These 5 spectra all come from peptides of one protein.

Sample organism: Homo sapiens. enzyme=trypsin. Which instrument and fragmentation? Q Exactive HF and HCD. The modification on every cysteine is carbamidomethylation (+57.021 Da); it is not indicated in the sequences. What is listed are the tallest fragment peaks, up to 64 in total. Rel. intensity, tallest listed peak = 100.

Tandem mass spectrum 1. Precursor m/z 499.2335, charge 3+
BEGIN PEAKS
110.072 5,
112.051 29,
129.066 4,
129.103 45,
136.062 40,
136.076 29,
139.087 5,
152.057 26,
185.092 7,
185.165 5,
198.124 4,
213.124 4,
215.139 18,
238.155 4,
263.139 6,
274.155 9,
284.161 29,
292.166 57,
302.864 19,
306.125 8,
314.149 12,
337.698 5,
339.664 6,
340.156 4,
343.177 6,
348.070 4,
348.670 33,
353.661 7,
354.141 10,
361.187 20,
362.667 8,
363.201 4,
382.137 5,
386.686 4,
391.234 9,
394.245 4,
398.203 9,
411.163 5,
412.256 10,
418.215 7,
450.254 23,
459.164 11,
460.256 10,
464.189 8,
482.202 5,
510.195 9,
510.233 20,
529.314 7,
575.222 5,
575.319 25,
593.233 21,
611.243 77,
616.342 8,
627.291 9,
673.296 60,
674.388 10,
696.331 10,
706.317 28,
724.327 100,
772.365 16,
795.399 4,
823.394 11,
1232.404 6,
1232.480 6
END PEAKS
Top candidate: TDHGAEIVYKS[Phospho]PV
Confidence: 99%
What each peak is: Imm-H (110.072), internal-GA (129.066), Imm-Y (136.076), y2 (215.139), internal-VY (263.139), y3-H3PO4 (284.161), internal-YK (292.166), b6^2 (306.125), y6-H3PO4^2 (337.698), b7-H2O^2 (353.661), b3 (354.141), b7^2 (362.667), y3 (382.137), y6^2 (386.686), internal-VYK (391.234), b4 (411.163), y4-H3PO4 (412.256), internal-YKS[Phospho] (459.164), b5-H2O (464.189), b5 (482.202), y4 (510.233), y5-H3PO4 (575.319), b6-H2O (593.233), b6 (611.243), y5 (673.296), y6-H3PO4 (674.388), a7 (696.331), b7-H2O (706.317), b7 (724.327), y6 (772.365), a8 (795.399), b8 (823.394)

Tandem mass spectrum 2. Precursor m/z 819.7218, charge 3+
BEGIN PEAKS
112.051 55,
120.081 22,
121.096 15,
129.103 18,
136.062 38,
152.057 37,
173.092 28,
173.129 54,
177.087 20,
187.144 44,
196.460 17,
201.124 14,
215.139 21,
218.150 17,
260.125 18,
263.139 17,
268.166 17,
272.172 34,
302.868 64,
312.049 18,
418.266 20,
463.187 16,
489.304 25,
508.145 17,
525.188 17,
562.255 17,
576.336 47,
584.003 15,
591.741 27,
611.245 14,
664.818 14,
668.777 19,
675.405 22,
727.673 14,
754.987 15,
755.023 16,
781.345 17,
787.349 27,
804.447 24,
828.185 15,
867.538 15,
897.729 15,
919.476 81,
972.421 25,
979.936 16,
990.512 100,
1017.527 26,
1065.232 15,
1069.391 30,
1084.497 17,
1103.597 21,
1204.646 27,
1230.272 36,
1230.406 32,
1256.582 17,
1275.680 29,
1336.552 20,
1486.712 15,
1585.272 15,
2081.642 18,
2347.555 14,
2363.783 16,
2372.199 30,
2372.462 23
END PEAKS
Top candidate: SIDM[Oxidation]VDS[Phospho]PQLATLADEVSASLAK
Confidence: 99%
What each peak is: y1-H2O (129.103), a2 (173.129), b2 (201.124), y2 (218.150), y4 (418.266), b4 (463.187), y5 (489.304), internal-DS[Phospho]PQ (508.145), b5 (562.255), y6 (576.336), y7 (675.405), y8 (804.447), y9 (919.476), y10 (990.512), b9 (1069.391), b10-H3PO4 (1084.497), y11 (1103.597), y12 (1204.646), b12-H3PO4 (1256.582), y13 (1275.680), b12-H2O (1336.552)

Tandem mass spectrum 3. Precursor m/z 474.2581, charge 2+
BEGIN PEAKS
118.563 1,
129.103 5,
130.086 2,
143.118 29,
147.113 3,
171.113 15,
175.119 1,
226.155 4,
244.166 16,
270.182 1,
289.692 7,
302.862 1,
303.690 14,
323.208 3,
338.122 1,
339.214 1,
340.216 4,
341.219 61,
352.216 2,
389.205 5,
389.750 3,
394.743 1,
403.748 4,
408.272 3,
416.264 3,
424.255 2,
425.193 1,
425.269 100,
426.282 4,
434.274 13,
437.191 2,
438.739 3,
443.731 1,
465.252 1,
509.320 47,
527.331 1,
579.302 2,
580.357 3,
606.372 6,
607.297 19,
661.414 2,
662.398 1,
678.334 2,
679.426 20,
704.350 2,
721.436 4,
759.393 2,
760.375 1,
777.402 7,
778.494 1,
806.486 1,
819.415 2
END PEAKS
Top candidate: AVVRT[Phospho]PPK
Confidence: 99%
What each peak is: y1-H2O (129.103), y1-NH3 (130.086), a2 (143.118), y1 (147.113), b2 (171.113), y2-H2O (226.155), y2 (244.166), b3 (270.182), b6-H3PO4^2 (303.690), y3-H2O (323.208), internal-RT[Phospho] (338.122), y6-H3PO4^2 (340.216), y3 (341.219), b7-H3PO4^2 (352.216), y6^2 (389.205), y7-H3PO4^2 (389.750), b4-H2O (408.272), y4-H3PO4 (424.255), precursor-H3PO4^2 (425.269), b4 (426.282), internal-VRT[Phospho] (437.191), y7^2 (438.739), precursor-H2O^2 (465.252), b5-H3PO4 (509.320), a5 (579.302), y5-H3PO4 (580.357), b6-H3PO4 (606.372), b5 (607.297), y5 (678.334), y6-H3PO4 (679.426), b6 (704.350), y6-H2O (759.393), y6-NH3 (760.375), y6 (777.402), y7-H3PO4 (778.494)

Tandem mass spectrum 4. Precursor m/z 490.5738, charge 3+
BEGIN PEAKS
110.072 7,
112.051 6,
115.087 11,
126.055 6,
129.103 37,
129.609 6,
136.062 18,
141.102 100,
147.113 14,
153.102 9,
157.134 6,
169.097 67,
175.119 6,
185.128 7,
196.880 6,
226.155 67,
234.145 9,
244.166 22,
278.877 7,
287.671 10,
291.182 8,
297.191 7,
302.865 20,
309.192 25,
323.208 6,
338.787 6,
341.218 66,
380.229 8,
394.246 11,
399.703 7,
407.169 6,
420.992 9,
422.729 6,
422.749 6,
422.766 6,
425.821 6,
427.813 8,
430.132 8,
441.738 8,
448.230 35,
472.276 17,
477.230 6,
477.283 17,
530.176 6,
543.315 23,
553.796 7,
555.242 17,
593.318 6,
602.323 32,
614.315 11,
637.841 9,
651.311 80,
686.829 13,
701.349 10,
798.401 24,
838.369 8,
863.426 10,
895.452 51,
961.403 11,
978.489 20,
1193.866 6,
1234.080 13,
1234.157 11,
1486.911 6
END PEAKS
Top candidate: PAPKT[Phospho]PPSSGEPPK
Confidence: 99%
What each peak is: y1-H2O (129.103), a2 (141.102), y1 (147.113), b2 (169.097), y2-H2O (226.155), y2 (244.166), b6-H3PO4^2 (287.671), internal-APK (297.191), y3-H2O (323.208), y3 (341.218), b4 (394.246), y8^2 (399.703), internal-PKT[Phospho] (407.169), y9^2 (448.230), b5-H3PO4 (477.283), y11-H3PO4^2 (553.796), internal-PPSSGE (555.242), y12-H3PO4^2 (602.323), y6 (614.315), y13-H3PO4^2 (637.841), y12^2 (651.311), y13^2 (686.829), y7 (701.349), y8 (798.401), y9 (895.452), y10-H3PO4 (978.489)

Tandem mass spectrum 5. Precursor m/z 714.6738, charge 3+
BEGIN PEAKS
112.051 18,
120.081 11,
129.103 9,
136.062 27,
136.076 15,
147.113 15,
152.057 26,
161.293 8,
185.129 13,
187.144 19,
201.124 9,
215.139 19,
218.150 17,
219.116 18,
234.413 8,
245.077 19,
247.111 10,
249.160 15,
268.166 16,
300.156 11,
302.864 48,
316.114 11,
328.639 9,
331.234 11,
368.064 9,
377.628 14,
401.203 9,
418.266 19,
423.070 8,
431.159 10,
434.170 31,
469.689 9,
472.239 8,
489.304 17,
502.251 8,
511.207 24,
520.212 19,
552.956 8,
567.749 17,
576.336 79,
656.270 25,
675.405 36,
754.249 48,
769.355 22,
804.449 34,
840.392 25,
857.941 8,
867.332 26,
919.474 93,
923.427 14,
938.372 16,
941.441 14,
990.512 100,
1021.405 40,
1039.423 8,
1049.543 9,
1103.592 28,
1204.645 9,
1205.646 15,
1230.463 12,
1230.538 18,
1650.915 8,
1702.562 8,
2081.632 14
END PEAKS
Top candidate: M[Oxidation]VDS[Phospho]PQLATLADEVSASLAK
Confidence: 99%
What each peak is: y1-H2O (129.103), y1 (147.113), internal-LA (185.129), internal-TL-CO (187.144), y2-NH3 (201.124), internal-TL (215.139), y2 (218.150), a2 (219.116), internal-DE (245.077), b2 (247.111), internal-LAD (300.156), internal-ADE (316.114), y3 (331.234), internal-TLAD (401.203), y4 (418.266), b4-H3PO4 (431.159), y5 (489.304), y6 (576.336), b6-H3PO4 (656.270), y7 (675.405), b6 (754.249), b7-H3PO4 (769.355), y8 (804.449), b8-H3PO4 (840.392), b7 (867.332), y9 (919.474), b8 (938.372), b9-H3PO4 (941.441), y10 (990.512), b9-H2O (1021.405), b9 (1039.423), y11 (1103.592), y12 (1204.645)

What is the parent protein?
Microtubule-associated protein tau (MAPT, P10636).

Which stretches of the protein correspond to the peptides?
PAPKTPPSSGEPPK (494-507), AVVRTPPK (544-551), TDHGAEIVYKSPV (703-715), SIDMVDSPQLATLADEVSASLAK (733-755), MVDSPQLATLADEVSASLAK (736-755).

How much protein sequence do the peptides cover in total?
Residues covered: 58; residues in the protein: 758; coverage: 8%.